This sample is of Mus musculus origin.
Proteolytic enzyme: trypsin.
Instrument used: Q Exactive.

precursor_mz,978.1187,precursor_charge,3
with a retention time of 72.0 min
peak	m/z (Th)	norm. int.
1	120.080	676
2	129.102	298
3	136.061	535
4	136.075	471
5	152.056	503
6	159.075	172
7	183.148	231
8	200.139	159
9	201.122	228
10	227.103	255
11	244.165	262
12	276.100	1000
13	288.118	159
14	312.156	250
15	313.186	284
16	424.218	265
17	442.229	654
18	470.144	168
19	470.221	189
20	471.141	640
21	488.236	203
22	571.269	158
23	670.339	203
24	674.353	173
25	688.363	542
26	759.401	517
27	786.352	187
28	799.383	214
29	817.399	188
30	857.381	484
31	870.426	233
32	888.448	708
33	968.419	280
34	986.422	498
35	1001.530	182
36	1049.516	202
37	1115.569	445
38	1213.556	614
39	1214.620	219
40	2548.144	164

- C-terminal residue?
  Lysine, symbol K.

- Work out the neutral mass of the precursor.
  (m/z − 1.00728) × 3 = 2931.334 Da.

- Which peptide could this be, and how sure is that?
  TGESLTVESTDLNDSAVNIEAFVES(ph)PK (0.99)

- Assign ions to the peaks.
  888.448 = y8-H3PO4, 120.080 = immonium F, 442.229 = y4-H3PO4, 1213.556 = y10, 688.363 = b7, 759.401 = y7-H3PO4, 986.422 = y8, 857.381 = y7, 1115.569 = y10-H3PO4, 129.102 = y1-H2O, 313.186 = y3-H3PO4, 968.419 = y8-H2O, 244.165 = y2, 201.122 = internal SL, 1214.620 = y11-H3PO4, 799.383 = b8-H2O, 488.236 = b5, 670.339 = b7-H2O, 470.221 = b5-H2O, 817.399 = b8, 786.352 = y6, 1001.530 = y9-H3PO4, 159.075 = b2, 288.118 = b3, 571.269 = b6-H2O

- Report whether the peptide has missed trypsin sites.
  Zero.

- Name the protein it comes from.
  MKIAA3013 protein (Scaf11, Q6ZPE9), residues 612 to 638.

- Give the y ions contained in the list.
  y2, y6, y7, y8 and y10.